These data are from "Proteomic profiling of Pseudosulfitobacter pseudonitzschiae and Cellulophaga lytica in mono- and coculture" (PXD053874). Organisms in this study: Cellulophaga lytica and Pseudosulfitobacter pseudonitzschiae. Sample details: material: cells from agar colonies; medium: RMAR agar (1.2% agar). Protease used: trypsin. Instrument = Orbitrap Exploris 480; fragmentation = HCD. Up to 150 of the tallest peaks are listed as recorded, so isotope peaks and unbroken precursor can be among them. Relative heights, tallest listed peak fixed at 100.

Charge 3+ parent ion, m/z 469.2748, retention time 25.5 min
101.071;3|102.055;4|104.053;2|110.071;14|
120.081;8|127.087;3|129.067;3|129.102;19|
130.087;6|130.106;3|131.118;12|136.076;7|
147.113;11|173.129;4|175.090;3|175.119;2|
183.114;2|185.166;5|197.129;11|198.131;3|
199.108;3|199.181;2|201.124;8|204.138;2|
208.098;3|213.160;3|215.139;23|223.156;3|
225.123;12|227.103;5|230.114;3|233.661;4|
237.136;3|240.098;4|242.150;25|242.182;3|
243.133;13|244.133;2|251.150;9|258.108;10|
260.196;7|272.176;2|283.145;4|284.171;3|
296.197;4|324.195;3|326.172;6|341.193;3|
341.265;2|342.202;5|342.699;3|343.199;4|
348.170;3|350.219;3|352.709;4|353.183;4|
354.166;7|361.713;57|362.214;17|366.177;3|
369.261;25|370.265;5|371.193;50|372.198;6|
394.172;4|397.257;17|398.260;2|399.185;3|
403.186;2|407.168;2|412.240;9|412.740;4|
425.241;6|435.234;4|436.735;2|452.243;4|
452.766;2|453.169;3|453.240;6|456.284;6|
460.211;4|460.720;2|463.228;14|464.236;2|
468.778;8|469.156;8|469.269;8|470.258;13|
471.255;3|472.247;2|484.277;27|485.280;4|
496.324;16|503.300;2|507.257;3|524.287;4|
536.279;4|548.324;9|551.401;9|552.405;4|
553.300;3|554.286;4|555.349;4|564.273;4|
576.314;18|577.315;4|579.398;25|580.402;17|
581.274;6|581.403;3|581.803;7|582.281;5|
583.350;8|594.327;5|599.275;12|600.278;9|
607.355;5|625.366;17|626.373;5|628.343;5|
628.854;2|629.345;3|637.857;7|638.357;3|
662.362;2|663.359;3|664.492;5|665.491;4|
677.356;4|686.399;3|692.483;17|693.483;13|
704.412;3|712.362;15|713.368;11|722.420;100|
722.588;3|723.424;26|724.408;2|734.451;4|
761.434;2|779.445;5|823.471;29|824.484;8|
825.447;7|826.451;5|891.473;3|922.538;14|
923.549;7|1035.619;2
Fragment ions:
| m/z | ion |
|---|---|
| 101.071 | Imm-Q |
| 102.055 | Imm-E |
| 110.071 | Imm-H |
| 129.102 | y1-H2O |
| 130.087 | y1-NH3 |
| 130.106 | y1-H2O isotope |
| 147.113 | y1 |
| 173.129 | VT-CO internal |
| 183.114 | VT-H2O internal |
| 185.166 | IV-CO internal |
| 199.108 | TP internal |
| 201.124 | VT internal |
| 213.160 | IV internal |
| 215.139 | EI-CO internal |
| 223.156 | HL-CO internal |
| 225.123 | b2-NH3 |
| 227.103 | PE internal |
| 230.114 | QE-CO internal |
| 237.136 | VH internal |
| 240.098 | QE-H2O internal |
| 242.150 | b2 |
| 243.133 | EI internal |
| 251.150 | HL internal |
| 258.108 | QE internal |
| 260.196 | y2 |
| 326.172 | PEV internal |
| 342.202 | EIV internal |
| 343.199 | a3 |
| 348.170 | EVH-H2O internal |
| 350.219 | VHL internal |
| 352.709 | y6-H2O++ |
| 353.183 | b3-H2O |
| 354.166 | b3-NH3 |
| 361.713 | y6++ |
| 362.214 | y6++ isotope |
| 366.177 | EVH internal |
| 371.193 | b3 |
| 372.198 | b3 isotope |
| 397.257 | y3 |
| 398.260 | y3 isotope |
| 412.240 | y7++ |
| 412.740 | y7++ isotope |
| 452.766 | y8-H2O++ |
| 456.284 | a4 |
| 463.228 | PEVH internal |
| 470.258 | QEIV internal |
| 484.277 | b4 |
| 485.280 | b4 isotope |
| 496.324 | y4 |
| 555.349 | a5 |
| 576.314 | PEVHL internal |
| 577.315 | PEVHL internal isotope |
| 583.350 | b5 |
| 607.355 | y5-H2O |
| 625.366 | y5 |
| 626.373 | y5 isotope |
| 637.857 | y11-H2O++ |
| 638.357 | y11-H2O++ isotope |
| 704.412 | y6-H2O |
| 722.420 | y6 |
| 723.424 | y6 isotope |
| 823.471 | y7 |
| 922.538 | y8 |
| 923.549 | y8 isotope |
| 1035.619 | y9 |
Top hit: IQEIVTPEVHLK
Confidence: almost certain, 99%
Runners-up: -
Mods: none | Precursor error: +3.5 ppm | Intensity explained: 62% | Bond coverage: 10 of 11 | Source protein: Conserved protein, with weak BamHI domain (Celly_2096, F0REE2) | Species: Cellulophaga lytica | Neutral mass: 1404.803 Da